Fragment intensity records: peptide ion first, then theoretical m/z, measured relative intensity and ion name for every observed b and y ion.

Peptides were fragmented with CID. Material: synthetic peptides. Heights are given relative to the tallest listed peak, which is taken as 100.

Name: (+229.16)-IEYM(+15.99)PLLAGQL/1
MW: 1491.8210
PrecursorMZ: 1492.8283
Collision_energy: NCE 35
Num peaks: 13
472.297 12 b2+
635.360 30 b3+
711.440 18 y7+
782.396 52 b4+
858.475 3 y8+
879.448 4 b5+
992.532 34 b6+
1021.539 3 y9+
1105.616 81 b7+
1150.581 1 y10+
1176.654 100 b8+
1233.675 21 b9+
1361.734 67 b10+

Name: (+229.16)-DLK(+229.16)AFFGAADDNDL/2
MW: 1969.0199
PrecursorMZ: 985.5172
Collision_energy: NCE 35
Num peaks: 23
345.197 9 b1+
458.281 3 b2+
591.226 15 y5+
619.371 12 b7++
654.889 21 b8++
690.408 18 b9++
747.922 76 b10++
756.880 21 y12++
790.321 6 y8+
805.435 62 b11++
813.422 3 y13++
815.539 12 b3+
862.456 38 b12++
886.576 15 b4+
919.970 100 b13++
937.390 9 y9+
1033.645 15 b5+
1180.713 12 b6+
1237.734 6 b7+
1308.772 9 b8+
1379.809 6 b9+
1494.836 3 b10+
1625.837 6 y13+

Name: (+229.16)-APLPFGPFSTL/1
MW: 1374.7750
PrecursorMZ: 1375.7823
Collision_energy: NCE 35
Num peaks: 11
511.344 8 b3+
564.303 3 y5+
621.324 2 y6+
755.465 15 b5+
812.487 8 b6+
865.445 39 y8+
978.529 2 y9+
1056.608 6 b8+
1075.582 48 y10+
1143.640 9 b9+
1244.688 100 b10+

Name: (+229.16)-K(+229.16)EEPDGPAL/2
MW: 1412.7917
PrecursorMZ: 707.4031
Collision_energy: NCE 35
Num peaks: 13
357.213 1 y4+
472.240 2 y5+
529.300 100 b5++
557.811 5 b6++
569.293 5 y6+
587.428 2 b1+
606.337 6 b7++
641.856 20 b8++
698.336 4 y7+
716.471 3 b2+
845.513 8 b3+
1057.593 5 b5+
1114.615 2 b6+

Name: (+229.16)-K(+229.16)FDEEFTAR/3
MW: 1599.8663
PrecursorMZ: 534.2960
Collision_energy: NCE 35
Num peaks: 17
175.119 7 y1+
294.218 4 b1++
367.752 3 b2++
376.682 9 y6++
425.265 100 b3++
489.787 11 b4++
494.272 13 y4+
554.308 28 b5++
623.315 9 y5+
627.842 16 b6++
678.366 20 b7++
713.885 27 b8++
734.497 2 b2+
752.357 33 y6+
849.523 2 b3+
867.384 3 y7+
1014.453 4 y8+

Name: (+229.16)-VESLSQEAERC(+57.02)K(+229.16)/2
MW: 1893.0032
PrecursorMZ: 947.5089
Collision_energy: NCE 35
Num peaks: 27
329.239 29 b1+
376.276 29 y1+
458.281 43 b2+
536.306 29 y2+
545.313 46 b3+
658.397 50 b4+
675.356 21 y9++
679.859 11 b10++
692.407 100 y3+
718.872 100 y10++
745.429 25 b5+
759.875 11 b11++
783.393 11 y11++
821.450 11 y4+
873.488 32 b6+
892.487 71 y5+
1002.531 54 b7+
1021.530 18 y6+
1073.568 11 b8+
1149.588 14 y7+
1202.610 50 b9+
1236.620 46 y8+
1349.704 21 y9+
1358.711 18 b10+
1436.736 50 y10+
1518.742 4 b11+
1565.779 36 y11+

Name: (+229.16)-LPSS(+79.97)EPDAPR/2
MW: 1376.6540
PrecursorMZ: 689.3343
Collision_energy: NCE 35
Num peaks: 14
272.172 5 y2+
342.669 3 y6++
343.209 100 y3+
440.307 1 b2+
458.236 3 y4+
527.339 3 b3+
555.289 48 y5+
823.380 10 b5+
851.329 2 y7+
920.433 5 b6+
938.362 29 y8+
1035.414 49 y9+
1106.497 6 b8+
1203.550 2 b9+

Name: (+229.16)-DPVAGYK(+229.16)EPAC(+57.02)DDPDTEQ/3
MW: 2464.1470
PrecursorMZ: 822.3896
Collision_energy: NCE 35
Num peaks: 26
345.197 3 b1+
377.167 1 y3+
541.318 8 b3+
589.246 14 y5+
595.353 53 b7++
612.355 6 b4+
659.874 100 b8++
669.377 2 b5+
704.273 2 y6+
708.400 4 b9++
743.919 22 b10++
832.440 2 b6+
881.448 16 b12++
898.896 3 y13++
927.407 12 y14++
938.961 63 b13++
962.925 12 y15++
979.331 6 y8+
987.488 4 b14++
1045.001 19 b15++
1060.986 4 y17++
1095.525 25 b16++
1147.421 25 y10+
1160.046 56 b17++
1276.463 8 y11+
1486.831 2 b10+

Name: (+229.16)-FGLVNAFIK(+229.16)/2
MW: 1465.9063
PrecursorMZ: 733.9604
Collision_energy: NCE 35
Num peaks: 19
376.276 61 y1+
377.239 33 b1+
434.260 36 b2+
460.792 2 y6++
489.360 41 y2+
517.334 2 y7++
545.845 6 y8++
547.344 90 b3+
636.428 50 y3+
646.413 76 b4+
707.465 46 y4+
760.456 51 b5+
821.508 100 y5+
831.493 49 b6+
920.577 64 y6+
978.561 57 b7+
1033.661 14 y7+
1090.682 56 y8+
1091.645 68 b8+

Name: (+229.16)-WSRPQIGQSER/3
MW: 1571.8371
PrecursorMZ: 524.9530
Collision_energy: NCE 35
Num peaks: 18
175.119 13 y1+
330.195 7 b3++
378.721 2 b4++
391.194 2 y3+
416.250 3 b1+
442.751 3 b5++
457.738 4 y8++
499.293 3 b6++
503.282 47 b2+
535.789 1 y9++
576.274 16 y5+
579.305 4 y10++
591.833 9 b8++
635.349 14 b9++
659.383 2 b3+
689.358 7 y6+
699.870 100 b10++
914.469 6 y8+

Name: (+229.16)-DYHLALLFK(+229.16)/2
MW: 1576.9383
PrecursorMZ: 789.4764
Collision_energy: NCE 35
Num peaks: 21
345.197 32 b1+
375.260 2 y4++
376.276 35 y1+
415.224 4 b5++
508.260 21 b2+
523.344 57 y2+
528.308 3 b7++
601.842 4 b8++
617.381 21 y8++
636.428 47 y3+
645.319 51 b3+
749.512 44 y4+
758.403 100 b4+
820.549 68 y5+
829.441 45 b5+
933.633 36 y6+
942.525 40 b6+
1055.609 31 b7+
1070.692 24 y7+
1202.677 13 b8+
1233.756 19 y8+

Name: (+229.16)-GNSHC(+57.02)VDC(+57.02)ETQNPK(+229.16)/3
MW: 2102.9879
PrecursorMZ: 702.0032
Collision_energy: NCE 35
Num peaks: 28
313.166 2 b4++
376.276 12 y1+
393.182 7 b5++
401.235 1 b2+
442.716 8 b6++
473.328 81 y2+
488.267 3 b3+
500.229 25 b7++
553.279 2 y7++
580.245 10 b8++
587.371 26 y3+
625.326 13 b4+
644.766 33 b9++
660.327 2 y9++
715.430 7 y4+
740.342 3 y10++
759.319 38 b11++
785.356 5 b5+
808.872 17 y11++
816.478 100 y5+
864.867 3 b13++
884.425 7 b6+
945.520 4 y6+
999.452 9 b7+
1105.551 4 y7+
1220.578 4 y8+
1288.525 2 b9+
1319.646 1 y9+

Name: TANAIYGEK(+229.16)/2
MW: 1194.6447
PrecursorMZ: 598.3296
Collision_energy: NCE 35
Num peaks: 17
287.135 4 b3+
358.172 14 b4+
376.276 38 y1+
419.747 2 y5++
455.266 4 y6++
471.256 37 b5+
505.318 20 y2+
512.287 18 y7++
547.806 8 y8++
562.340 61 y3+
634.320 22 b6+
691.341 8 b7+
725.403 100 y4+
820.384 13 b8+
838.487 20 y5+
909.524 5 y6+
1023.567 2 y7+